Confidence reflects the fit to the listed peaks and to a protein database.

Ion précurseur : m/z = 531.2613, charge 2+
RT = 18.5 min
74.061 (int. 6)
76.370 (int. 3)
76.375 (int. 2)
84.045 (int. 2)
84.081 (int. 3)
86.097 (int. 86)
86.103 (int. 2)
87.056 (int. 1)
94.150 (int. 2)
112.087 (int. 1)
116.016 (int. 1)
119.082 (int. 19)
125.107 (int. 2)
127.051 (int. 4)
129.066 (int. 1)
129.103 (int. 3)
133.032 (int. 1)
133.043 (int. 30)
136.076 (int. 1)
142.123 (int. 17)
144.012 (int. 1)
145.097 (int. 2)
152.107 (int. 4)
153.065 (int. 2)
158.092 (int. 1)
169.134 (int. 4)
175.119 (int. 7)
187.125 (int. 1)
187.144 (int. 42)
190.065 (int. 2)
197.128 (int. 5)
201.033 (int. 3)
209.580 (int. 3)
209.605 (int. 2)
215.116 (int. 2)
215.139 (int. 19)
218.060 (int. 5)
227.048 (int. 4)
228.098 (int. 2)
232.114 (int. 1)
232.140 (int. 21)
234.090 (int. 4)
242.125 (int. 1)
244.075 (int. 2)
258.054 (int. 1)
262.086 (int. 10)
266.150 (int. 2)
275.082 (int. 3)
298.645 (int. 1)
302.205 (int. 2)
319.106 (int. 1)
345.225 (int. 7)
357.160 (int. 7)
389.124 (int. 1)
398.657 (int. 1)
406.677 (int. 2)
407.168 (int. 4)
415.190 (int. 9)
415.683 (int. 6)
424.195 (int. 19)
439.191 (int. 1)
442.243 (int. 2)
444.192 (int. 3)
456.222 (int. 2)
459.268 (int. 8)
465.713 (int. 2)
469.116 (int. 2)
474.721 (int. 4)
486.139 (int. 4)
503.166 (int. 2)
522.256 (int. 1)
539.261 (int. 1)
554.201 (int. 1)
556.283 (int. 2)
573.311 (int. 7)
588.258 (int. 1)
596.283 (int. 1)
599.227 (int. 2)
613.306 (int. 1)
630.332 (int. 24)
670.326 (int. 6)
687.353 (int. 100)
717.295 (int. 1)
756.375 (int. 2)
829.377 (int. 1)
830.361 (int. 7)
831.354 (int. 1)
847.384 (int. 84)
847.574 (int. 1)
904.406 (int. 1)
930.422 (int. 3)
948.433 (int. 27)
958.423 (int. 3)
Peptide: ITC(+57.02)GGNNIGR
ID confidence: 99%
PTMs: carbamidomethylation on C3
Calculated monoisotopic mass: 1060.5084 Da
Matched intensity: 79%
Bond coverage: 9 of 9
Precursor neutral mass: 1060.508 Da
Labelled peaks:
175.12  y(1)
232.14  y(2)
345.23  y(3)
459.27  y(4)
573.31  y(5)
630.33  y(6)
687.35  y(7)
847.38  y(8)
424.20  y(8)++
948.43  y(9)
474.72  y(9)++
215.14  b(2)
717.30  b(7)
158.09  y(1)-NH3
215.12  y(2)-NH3
442.24  y(4)-NH3
556.28  y(5)-NH3
613.31  y(6)-NH3
670.33  y(7)-NH3
830.36  y(8)-NH3
415.68  y(8)-NH3++
930.42  y(9)-H2O
465.71  y(9)-H2O++
197.13  b(2)-H2O
357.16  b(3)-H2O
187.14  a(2)
522.26  parent-H2O++
190.07  C(+57.02)G-CO internal
218.06  C(+57.02)G internal
234.09  TC(+57.02)-CO internal
244.08  TC(+57.02)-H2O internal
262.09  TC(+57.02) internal
275.08  C(+57.02)GG internal
319.11  TC(+57.02)G internal
389.12  C(+57.02)GGN internal
74.06  immonium T
86.10  immonium L/I
87.06  immonium N
112.09  immonium R-NH3
133.04  immonium C(cam)

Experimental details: The biological source of the sample is Ursus arctos arctos. Experimental condition: material: blood plasma (EDTA); extract: 50K MWCO filter permeate. Enzyme: trypsin. MS instrument: Q Exactive HF | fragmentation: HCD.